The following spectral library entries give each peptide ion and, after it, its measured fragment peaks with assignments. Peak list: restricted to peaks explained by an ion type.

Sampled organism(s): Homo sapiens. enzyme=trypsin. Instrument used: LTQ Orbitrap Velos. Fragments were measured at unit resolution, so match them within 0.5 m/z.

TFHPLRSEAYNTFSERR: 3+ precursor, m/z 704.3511
621.74 / 100.00% = y15+++; 572.19 / 74.90% = y9++; 968.88 / 66.28% = b16++; 891.04 / 63.59% = b15++; 882.06 / 63.22% = b15-H2O++
694.60 / 49.40% = y5; 863.31 / 41.01% = y14++; 386.07 / 40.87% = b3; 968.37 / 32.27% = b8; 331.11 / 27.03% = y2
601.87 / 25.02% = b10++; 1781.78 / 23.98% = b15 isotope; 1780.81 / 21.07% = b15; 576.07 / 17.70% = y14+++; 782.83 / 15.18% = b13++
658.73 / 10.85% = b11++; 520.42 / 8.98% = b9++; 596.46 / 7.70% = b5; 892.44 / 7.64% = y7-NH3; 387.04 / 7.61% = b3 isotope
909.38 / 7.56% = y7
Reliability: confident

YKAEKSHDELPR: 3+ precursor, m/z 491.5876
591.19 / 100.00% = y10++; 437.27 / 14.78% = y11+++; 292.04 / 14.65% = b2; 482.17 / 11.00% = y8-H2O++; 480.13 / 10.63% = b8++
555.69 / 10.44% = y9++; 422.67 / 8.74% = b7++; 629.19 / 7.56% = y5; 514.22 / 5.93% = y4; 544.83 / 4.64% = b9++
427.07 / 4.16% = y7++; 655.20 / 3.99% = y11++; 383.54 / 3.77% = y6++; 385.10 / 3.17% = y3; 274.99 / 2.94% = b2-NH3
515.19 / 2.19% = y4 isotope; 363.17 / 2.08% = b3; 630.10 / 1.40% = y5 isotope
Reliability: confident